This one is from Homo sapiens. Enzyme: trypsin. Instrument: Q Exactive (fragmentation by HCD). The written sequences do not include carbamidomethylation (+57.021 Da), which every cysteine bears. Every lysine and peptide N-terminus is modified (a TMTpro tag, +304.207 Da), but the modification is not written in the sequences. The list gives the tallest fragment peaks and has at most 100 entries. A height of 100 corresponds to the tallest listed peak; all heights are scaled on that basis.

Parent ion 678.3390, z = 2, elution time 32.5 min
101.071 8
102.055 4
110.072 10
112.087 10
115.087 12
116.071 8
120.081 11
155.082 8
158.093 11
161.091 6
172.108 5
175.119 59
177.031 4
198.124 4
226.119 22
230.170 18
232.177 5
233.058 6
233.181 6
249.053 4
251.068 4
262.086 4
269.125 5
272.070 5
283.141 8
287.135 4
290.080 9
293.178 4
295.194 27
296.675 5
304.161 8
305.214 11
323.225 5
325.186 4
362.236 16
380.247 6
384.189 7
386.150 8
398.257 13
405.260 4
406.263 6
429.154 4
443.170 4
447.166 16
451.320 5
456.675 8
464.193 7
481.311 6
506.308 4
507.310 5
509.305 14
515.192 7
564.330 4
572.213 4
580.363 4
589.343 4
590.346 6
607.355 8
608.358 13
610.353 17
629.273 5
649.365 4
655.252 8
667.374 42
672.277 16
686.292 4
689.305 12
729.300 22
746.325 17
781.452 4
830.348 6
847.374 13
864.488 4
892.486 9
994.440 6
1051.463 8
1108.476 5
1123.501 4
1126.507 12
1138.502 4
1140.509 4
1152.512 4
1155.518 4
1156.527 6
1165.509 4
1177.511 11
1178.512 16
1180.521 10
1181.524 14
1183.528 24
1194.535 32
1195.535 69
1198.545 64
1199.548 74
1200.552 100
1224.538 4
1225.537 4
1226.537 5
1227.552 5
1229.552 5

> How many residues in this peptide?
9 residues long.

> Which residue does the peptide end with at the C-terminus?
The residue is arginine (R).

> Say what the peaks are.
175.119 y1
304.161 y2
464.193 y3
689.305 y5
746.325 y6
847.374 y7
994.440 y8
362.236 b1
509.305 b2
610.353 b3
667.374 b4
892.486 b6
158.093 y1-NH3
287.135 y2-NH3
447.166 y3-NH3
672.277 y5-NH3
729.300 y6-NH3
830.348 y7-NH3
649.365 b4-H2O
481.311 a2
864.488 a6
283.141 int(GPQ)
384.189 int(TGPQ)
386.150 int(PQC)
443.170 int(GPQC)
515.192 int(PQCE)
101.071 imm Q
102.055 imm E
112.087 imm R-NH3
120.081 imm F
305.214 intact tag

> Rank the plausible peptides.
GFTGPQCER (99%)

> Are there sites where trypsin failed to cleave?
No missed sites.

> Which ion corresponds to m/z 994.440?
That peak, m/z 994.440, is y8: the last 8 residues (FTGPQCER), charge 1+.

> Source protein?
Fibrillin-1 (FBN1, P35555), residues 171 to 179 (shared; other genes: 1).

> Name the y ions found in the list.
y1, y2, y3, y5, y6, y7 and y8.